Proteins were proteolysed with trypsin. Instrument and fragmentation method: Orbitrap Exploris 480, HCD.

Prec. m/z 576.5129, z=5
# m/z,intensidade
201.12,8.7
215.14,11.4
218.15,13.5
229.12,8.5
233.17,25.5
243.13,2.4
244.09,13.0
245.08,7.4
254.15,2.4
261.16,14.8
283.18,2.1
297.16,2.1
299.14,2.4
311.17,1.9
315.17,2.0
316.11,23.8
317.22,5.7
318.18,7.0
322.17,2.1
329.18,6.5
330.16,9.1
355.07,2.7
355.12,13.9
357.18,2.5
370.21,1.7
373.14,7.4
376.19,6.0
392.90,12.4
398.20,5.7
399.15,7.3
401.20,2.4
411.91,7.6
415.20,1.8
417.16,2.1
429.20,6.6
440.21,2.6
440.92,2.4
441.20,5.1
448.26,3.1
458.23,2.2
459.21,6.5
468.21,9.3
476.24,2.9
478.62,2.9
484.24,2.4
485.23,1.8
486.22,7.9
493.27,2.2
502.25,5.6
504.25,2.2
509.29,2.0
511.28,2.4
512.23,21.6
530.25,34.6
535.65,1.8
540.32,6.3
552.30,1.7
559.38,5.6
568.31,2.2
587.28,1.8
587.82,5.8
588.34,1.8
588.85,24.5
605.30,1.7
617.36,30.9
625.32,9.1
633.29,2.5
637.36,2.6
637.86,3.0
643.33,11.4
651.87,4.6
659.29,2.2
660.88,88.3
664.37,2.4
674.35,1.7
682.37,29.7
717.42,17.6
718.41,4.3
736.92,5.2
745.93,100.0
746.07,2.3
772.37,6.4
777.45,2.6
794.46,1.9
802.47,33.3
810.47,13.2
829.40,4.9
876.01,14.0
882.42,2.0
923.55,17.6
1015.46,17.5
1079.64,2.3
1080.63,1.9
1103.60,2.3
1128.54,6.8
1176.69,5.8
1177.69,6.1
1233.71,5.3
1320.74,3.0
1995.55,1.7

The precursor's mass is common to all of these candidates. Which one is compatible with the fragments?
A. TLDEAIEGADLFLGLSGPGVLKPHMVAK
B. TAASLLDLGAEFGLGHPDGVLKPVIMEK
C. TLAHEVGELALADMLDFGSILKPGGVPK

A - TLDEAIEGADLFLGLSGPGVLKPHMVAK.

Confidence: near certain
Fragment matches: 745.93 y15(2+) | 660.88 y13(2+) | 530.25 b5 | 802.47 y16(2+) | 617.36 y12(2+) | 682.37 y6 | 233.17 internal LF-CO | 588.85 y11(2+) | 316.11 internal DEA | 512.23 b5-H2O | 717.42 y14(2+) | 923.55 y8 | 1015.46 b10 | 261.16 internal LF | 876.01 y17(2+) | 218.15 y2 | 810.47 y7 | 244.09 internal GAD | 392.90 y11(3+) | 215.14 b2 | 643.33 b6 | 330.16 b3 | 625.32 b6-H2O | 201.12 y2-NH3 | 229.12 internal LD | 411.91 y12(3+) | 373.14 internal EGAD | 245.08 internal DE | 318.18 internal FLG | 1128.54 b11 | 429.20 internal LDEA | 459.21 b4 | 772.37 b7 | 540.32 y10(2+) | 1177.69 y11 isotope | 376.19 internal DLF | 1176.69 y11 | 317.22 y3 | 502.25 a5 | 1233.71 y12 | 736.92 y15-H2O(2+) | 441.20 b4-H2O | 829.40 b8 | 651.87 y13-H2O(2+) | 448.26 y4 | 1320.74 y13 | 478.62 y14(3+) | 357.18 internal GADL | 243.13 internal IE | 254.15 internal PGV | 299.14 internal SGPG | 440.92 y13(3+) | 1079.64 y10 | 882.42 b9-H2O | 311.17 internal GPGV